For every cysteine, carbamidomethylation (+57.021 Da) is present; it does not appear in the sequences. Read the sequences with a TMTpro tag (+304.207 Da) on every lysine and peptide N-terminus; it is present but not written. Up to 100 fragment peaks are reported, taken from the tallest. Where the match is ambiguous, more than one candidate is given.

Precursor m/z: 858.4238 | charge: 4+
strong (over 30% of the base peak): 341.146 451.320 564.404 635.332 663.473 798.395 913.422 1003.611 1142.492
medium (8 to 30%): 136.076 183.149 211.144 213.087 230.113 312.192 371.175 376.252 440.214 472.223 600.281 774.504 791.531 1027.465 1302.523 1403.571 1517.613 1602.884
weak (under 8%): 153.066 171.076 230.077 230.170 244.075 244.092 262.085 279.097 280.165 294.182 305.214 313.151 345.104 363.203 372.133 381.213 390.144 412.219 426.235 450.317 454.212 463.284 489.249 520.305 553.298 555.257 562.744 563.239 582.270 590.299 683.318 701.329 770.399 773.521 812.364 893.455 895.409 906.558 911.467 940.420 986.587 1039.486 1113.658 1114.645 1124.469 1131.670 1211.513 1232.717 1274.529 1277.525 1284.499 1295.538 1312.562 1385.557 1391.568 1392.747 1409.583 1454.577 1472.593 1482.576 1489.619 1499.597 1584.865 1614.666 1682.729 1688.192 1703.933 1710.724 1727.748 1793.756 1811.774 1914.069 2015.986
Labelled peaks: 136.076: immonium Y; 183.149: PI-CO internal; 211.144: PI internal; 213.087: PD internal; 230.077: DN internal; 230.113: TQ internal; 244.075: CT-H2O internal; 244.092: DQ internal; 262.085: CT internal; 279.097: DY internal; 294.182: PIT-H2O internal; 305.214: whole tag; 312.192: PIT internal; 313.151: TNP internal; 341.146: QPD internal; 345.104: DND internal; 371.175: PLC internal; 372.133: CTQ-H2O internal; 376.252: b1; 390.144: CTQ internal; 426.235: TNPI internal; 440.214: PDQV internal; 451.320: y1; 463.284: b2; 472.223: TPLC internal; 520.305: b3; 553.298: PDQVI internal; 564.404: y2; 600.281: PLCTQ internal; 635.332: b4; 663.473: y3; 770.399: a5; 773.521: y4-H2O; 774.504: y4-NH3; 791.531: y4; 798.395: b5; 895.409: b6-H2O; 906.558: y5; 913.422: b6; 986.587: y6-NH3; 1003.611: y6; 1027.465: b7; 1113.658: y7-H2O; 1114.645: y7-NH3; 1131.670: y7; 1142.492: b8; 1232.717: y8; 1274.529: a9; 1302.523: b9; 1385.557: b10-H2O; 1392.747: y9; 1403.571: b10; 1489.619: a11; 1499.597: b11-H2O; 1517.613: b11; 1584.865: y11-H2O; 1602.884: y11; 1614.666: b12; 1703.933: y12; 1710.724: b13-NH3; 1727.748: b13; 1811.774: b14-NH3; 1914.069: y14
Possible sequences: {"ASGDYDNDCTNPITPLCTQPDQVIK": "confident, 99%"}
PTMs: only the fixed ones
Monoisotopic mass: 3429.6678 Da
Matched intensity: 85%
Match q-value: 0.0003
Taxon: Rattus norvegicus
Residues whose order the peaks leave open: P15-L16

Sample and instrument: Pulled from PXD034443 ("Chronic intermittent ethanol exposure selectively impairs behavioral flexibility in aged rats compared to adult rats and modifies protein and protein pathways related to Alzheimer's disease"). The biological source of the sample is Rattus norvegicus. Experimental condition: material: hippocampus; time: young adult (8 weeks old at start); tmt mix: ethanol gavage and water gavage rats; fraction: 18. Digestion of the proteins employed trypsin. Data were collected on Q Exactive HF.